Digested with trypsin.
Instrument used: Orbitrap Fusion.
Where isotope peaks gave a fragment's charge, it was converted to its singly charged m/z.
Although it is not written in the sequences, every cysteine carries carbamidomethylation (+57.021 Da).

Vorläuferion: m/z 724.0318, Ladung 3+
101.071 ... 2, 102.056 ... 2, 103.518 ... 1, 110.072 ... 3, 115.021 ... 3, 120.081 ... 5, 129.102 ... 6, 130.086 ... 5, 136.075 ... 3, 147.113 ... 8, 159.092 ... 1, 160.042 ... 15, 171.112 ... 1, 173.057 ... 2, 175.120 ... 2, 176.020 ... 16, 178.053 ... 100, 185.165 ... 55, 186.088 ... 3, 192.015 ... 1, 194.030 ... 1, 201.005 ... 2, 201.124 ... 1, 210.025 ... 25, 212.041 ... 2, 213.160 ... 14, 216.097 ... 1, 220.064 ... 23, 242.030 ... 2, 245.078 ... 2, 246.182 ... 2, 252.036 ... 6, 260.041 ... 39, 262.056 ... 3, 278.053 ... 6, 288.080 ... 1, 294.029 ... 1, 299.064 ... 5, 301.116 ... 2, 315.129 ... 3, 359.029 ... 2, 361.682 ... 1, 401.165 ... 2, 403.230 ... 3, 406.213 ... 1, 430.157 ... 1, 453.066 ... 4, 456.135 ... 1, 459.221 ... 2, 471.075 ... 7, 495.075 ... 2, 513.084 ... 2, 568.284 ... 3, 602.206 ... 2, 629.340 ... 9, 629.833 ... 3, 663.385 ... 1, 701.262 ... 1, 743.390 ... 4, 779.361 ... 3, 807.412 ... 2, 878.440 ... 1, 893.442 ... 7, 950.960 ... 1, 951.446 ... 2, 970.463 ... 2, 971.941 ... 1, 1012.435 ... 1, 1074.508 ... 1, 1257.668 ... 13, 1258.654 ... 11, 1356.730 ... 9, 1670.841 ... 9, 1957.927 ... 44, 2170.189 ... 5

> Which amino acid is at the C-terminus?
K, that is, lysine.

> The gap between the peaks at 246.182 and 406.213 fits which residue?
Observed 160.031, residue mass 160.031, matched to cysteine (C) with carbamidomethylation.

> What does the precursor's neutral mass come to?
Applying (m/z − 1.00728) × 3 yields 2169.074 Da.

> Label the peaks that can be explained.
147.11	y1
246.18	y2
406.21	y3
1257.67	y11
629.34	y11(2+)
1356.73	y12
743.39	y13(2+)
807.41	y14(2+)
1670.84	y15
893.44	y16(2+)
950.96	y17(2+)
1957.93	y18
213.16	b2
129.10	y1-H2O
130.09	y1-NH3
970.46	y18-H2O(2+)
185.17	a2
288.08	internal GDD
301.12	internal DGQ
315.13	internal GQE
401.17	internal IGDD
430.16	internal DGQE
101.07	imm Q
102.06	imm E

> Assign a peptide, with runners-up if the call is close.
VIGDDGQEVPLGERGELCVK
Confidence in the match: 0.99

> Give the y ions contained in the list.
y1, y2, y3, y11, y12, y13, y14, y15, y16, y17 and y18.

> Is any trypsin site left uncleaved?
Missed cleavage count: 1; located after R14.